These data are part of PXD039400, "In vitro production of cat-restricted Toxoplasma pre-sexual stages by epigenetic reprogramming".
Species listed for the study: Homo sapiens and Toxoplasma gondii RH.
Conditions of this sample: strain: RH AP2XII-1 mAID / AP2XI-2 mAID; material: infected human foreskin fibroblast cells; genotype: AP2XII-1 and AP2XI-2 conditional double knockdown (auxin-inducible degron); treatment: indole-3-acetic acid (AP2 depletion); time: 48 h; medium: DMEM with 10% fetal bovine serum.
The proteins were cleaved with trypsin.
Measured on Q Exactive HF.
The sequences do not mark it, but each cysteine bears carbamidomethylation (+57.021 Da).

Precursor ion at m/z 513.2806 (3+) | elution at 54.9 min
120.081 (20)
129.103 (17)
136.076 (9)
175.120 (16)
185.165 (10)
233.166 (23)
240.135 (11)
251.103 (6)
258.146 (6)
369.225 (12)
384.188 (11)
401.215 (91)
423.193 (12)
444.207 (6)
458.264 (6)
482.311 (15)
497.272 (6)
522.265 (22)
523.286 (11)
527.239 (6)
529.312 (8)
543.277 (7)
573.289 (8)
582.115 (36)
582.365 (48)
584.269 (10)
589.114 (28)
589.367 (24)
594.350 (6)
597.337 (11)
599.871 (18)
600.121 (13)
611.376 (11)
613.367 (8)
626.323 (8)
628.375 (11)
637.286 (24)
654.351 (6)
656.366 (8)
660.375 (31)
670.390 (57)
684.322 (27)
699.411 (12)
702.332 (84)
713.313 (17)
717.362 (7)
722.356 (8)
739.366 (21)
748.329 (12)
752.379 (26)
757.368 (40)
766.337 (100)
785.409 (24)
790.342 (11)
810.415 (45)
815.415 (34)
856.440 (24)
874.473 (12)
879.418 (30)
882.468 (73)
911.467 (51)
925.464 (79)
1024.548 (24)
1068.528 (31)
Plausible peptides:
#1 LVEKGEPDGVLPER (confident)
Modified residues: none
Chemical formula: C67H112N18O23
Precursor error: +3.4 ppm
Share of listed intensity explained: 28%
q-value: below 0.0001
Peak assignments: 175.120 is y1, 401.215 is y3, 613.367 is y5, 670.390 is y6, 785.409 is y7, 882.468 is y8, 1068.528 is y10, 656.366 is b6, 925.464 is b9, 384.188 is y3-NH3, 497.272 is y4-NH3, 185.165 is a2, 444.207 is int EKGE